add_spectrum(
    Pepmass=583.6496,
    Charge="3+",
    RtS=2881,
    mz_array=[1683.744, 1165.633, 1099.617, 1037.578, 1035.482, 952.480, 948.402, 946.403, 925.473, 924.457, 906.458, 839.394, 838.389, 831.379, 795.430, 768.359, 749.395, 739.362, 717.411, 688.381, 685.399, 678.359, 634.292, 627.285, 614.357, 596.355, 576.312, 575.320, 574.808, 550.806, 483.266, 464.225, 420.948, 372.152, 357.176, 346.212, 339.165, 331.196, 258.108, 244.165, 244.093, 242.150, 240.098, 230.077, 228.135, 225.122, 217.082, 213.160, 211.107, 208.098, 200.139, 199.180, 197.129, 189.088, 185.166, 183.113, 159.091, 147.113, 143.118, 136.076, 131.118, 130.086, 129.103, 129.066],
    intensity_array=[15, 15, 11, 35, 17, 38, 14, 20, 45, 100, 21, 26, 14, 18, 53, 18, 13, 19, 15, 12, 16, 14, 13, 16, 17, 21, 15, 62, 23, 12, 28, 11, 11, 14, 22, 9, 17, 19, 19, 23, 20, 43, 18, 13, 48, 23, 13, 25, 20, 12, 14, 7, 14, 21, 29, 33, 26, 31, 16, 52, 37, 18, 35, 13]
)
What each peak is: y1-18 = 129.103, y1-17 = 130.086, y1 = 147.113, a2 = 200.139, b2-17 = 211.107, b2 = 228.135, b3-18 = 339.165, y3 = 346.212, b3 = 357.176, internal NEQ = 372.152, y4 = 483.266, y10-17^2+ = 574.808, y5 = 596.355, y12-17^2+ = 688.381, y9 = 1037.578, y10 = 1165.633
Candidates:
1. LNEQVQLEAQLHQAK [0.99]
Elemental formula: C75H125N23O25; Precursor mass error: +3.0 ppm; Protein: GH01188p (Dmel\CG5886, Q9VBL3); Residues: 176-190; Organism: Drosophila melanogaster; Measured neutral mass: 1747.927 Da; Order not shown by the fragments: L1-N2, Q4-V5, L7-Q10, Q13-A14

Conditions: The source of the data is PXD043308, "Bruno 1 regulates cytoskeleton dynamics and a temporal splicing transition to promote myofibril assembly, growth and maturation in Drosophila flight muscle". Material from Drosophila melanogaster was analysed. Sample details: material: flight muscle. The digest was prepared with trypsin. Instrument: Q Exactive HF; fragmentation: HCD.